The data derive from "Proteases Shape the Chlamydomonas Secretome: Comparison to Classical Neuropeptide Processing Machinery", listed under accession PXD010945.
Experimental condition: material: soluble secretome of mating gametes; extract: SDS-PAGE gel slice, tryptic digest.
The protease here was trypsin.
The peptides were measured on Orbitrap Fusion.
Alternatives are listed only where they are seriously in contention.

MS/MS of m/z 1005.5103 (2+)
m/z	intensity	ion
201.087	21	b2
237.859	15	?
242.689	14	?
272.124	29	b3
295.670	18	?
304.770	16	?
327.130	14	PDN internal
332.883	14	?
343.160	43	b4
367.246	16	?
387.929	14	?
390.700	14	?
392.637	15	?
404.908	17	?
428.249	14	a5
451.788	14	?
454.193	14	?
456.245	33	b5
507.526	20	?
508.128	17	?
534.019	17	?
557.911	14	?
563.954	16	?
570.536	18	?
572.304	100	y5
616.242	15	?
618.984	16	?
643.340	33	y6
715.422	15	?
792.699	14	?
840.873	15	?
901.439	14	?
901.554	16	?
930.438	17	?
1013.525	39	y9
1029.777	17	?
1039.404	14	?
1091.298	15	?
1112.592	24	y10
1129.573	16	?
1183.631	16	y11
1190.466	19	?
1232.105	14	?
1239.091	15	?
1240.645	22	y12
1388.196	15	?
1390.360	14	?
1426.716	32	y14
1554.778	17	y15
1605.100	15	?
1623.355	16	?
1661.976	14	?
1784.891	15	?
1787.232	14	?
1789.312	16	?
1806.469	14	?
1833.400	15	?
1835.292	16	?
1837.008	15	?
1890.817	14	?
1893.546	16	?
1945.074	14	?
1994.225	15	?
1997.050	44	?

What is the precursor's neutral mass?
2009.006 Da [(m/z − 1.00728) × 2].

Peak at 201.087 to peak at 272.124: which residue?
The step is 71.037; alanine (A) has residue mass 71.037 and matches it.

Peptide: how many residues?
Peptide length = 20 residues.

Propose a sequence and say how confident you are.
AEAALQDAGAVLEQAPDNVK
Estimated probability: 0.99
Alternative assignments: -

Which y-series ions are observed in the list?
y5, y6, y9, y10, y11, y12, y14 and y15.